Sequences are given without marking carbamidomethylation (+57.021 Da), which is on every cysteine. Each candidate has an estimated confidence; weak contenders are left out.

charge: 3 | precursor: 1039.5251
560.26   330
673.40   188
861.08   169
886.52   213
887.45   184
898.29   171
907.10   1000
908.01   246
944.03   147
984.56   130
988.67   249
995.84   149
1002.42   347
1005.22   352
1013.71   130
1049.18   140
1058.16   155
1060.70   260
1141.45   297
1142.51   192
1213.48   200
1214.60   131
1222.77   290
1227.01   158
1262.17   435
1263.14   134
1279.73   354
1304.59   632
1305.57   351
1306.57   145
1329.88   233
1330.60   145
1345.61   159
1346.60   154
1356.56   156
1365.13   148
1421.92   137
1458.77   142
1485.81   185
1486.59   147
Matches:
* TEVVEHFGELYPEQLN[Deamidated]DIDTILTALQK, probability 95%
PTMs: deamidation on N16 | Formula: C140H218N32O48 | Calculated mass: 3115.5601 Da | Precursor mass error: -2.1 ppm | Matched intensity: 66% | Protein match: Polyribonucleotide nucleotidyltransferase (pnp, A0AAC9QWQ6) | Position in protein: 272-298
Assignments: 560.26 [y5] | 887.45 [y8 +TIL] | 1002.42 [y9 +D] | 1345.61 [y12 +N[Deamidated]DI] | 1458.77 [y13 +L] | 907.10 [y16++ +PEQ] | 988.67 [y17++ +Y] | 1141.45 [b10] | 1304.59 [b11 +Y] | 886.52 [b15++] | 944.03 [b16++ +N[Deamidated]] | 1058.16 [b18++ +DI] | 1222.77 [b21++ +DTI] | 1329.88 [b23++ +LT] | 1365.13 [b24++ +A] | 1421.92 [b25++ +L] | 1485.81 [b26++ +Q] | 984.56 [y9-H2O] | 673.40 [y6 or y12++] | 1213.48 [b21-H2O++ or y11-NH3] | 1356.56 [b24-NH3++ or b24-H2O++] | 1142.51 [b10 isotope] | 1305.57 [b11 isotope] | 1346.60 [y12 isotope]

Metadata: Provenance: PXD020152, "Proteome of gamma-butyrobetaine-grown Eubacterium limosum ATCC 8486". The specimen is from Eubacterium limosum. The proteins underwent trypsin digestion. The mass spectrometer used for acquisition was Orbitrap Fusion. MS2 resolution: low (0.5 m/z tolerance).